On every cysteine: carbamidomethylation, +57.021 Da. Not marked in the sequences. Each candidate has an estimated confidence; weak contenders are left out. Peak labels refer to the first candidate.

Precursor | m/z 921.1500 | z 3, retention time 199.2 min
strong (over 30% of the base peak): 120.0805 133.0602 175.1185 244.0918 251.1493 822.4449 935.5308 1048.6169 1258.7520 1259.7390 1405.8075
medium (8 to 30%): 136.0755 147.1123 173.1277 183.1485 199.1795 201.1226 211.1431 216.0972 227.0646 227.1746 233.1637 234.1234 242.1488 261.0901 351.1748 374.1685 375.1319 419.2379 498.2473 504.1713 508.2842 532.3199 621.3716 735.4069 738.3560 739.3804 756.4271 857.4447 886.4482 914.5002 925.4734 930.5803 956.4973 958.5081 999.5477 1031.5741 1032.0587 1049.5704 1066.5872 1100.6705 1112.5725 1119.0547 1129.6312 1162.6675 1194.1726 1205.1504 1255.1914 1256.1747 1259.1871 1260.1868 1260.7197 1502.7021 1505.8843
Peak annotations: 175.1185 y1 +R, 508.2842 y4 +GYL, 621.3716 y5 +L, 735.4069 y6 +N, 822.4449 y7 +S, 935.5308 y8 +L, 1048.6169 y9 +L, 1258.7520 y11 +PL, 1405.8075 y12 +F, 1259.1871 y21(2+), 244.0918 b2 +DQ, 375.1319 b3 +M, 504.1713 b4 +E, 1502.7021 b12, 1031.5741 y9-NH3, 227.0646 b2-NH3, 216.0972 a2, 173.1277 int LS-CO, 183.1485 int PL-CO, 199.1795 int LL-CO, 201.1226 int LS, 211.1431 int PL, 227.1746 int LL, 242.1488 int LQ, 261.0901 int ME, 351.1748 int NHV, 498.2473 int NHVF, 120.0805 imm. F, 136.0755 imm. Y
Best hit: DQMELFLQNHVFPLLLSNLGYLR selected as M+1 (prob. 0.50); else DQMELFLQN[+0.9840]HVFPLLLSNLGYLR (prob. 0.20); else DQMELFLQ[+0.9840]NHVFPLLLSNLGYLR (prob. 0.15)
Measured neutral mass: 2760.428 Da (M+1 peak)

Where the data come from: Species sampled: Homo sapiens. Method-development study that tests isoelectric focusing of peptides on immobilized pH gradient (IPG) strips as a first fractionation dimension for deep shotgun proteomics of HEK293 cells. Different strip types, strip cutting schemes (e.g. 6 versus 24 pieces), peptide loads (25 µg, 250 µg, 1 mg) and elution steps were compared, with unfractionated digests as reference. Recorded for this sample: run type: fraction series; strain: HEK293; material: cells; dose: 1 mg peptide; fraction: 03. Proteolytic enzyme: trypsin. Fragmentation mode: HCD.